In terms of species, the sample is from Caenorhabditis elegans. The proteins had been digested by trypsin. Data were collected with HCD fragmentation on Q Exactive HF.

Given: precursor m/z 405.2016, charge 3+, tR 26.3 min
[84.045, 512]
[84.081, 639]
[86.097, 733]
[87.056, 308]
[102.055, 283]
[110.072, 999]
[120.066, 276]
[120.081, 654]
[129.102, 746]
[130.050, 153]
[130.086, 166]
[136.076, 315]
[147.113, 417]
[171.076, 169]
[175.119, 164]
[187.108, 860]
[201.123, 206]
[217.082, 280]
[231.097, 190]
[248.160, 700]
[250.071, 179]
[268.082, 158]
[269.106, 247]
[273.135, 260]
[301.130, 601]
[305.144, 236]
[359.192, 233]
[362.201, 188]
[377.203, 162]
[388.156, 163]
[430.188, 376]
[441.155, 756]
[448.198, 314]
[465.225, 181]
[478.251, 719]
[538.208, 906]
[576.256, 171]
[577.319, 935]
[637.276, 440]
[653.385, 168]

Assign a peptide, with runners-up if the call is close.
MHGDPVVTETK - 99%

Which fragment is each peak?
* 147.11 = y1
* 248.16 = y2
* 377.20 = y3
* 478.25 = y4
* 577.32 = y5
* 269.11 = b2
* 441.16 = b4
* 538.21 = b5
* 637.28 = b6
* 129.10 = y1-18
* 130.09 = y1-17
* 359.19 = y3-18
* 201.12 = int(VT)
* 231.10 = int(TE)
* 84.05 = Imm-E-18
* 84.08 = Imm-K-17
* 102.06 = Imm-E
* 110.07 = Imm-H

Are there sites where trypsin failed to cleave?
None present.

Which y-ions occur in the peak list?
y1, y2, y3, y4 and y5.

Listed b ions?
b2, b4, b5 and b6.

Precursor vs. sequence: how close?
The expected m/z is 405.2009, making the error +1.7 ppm.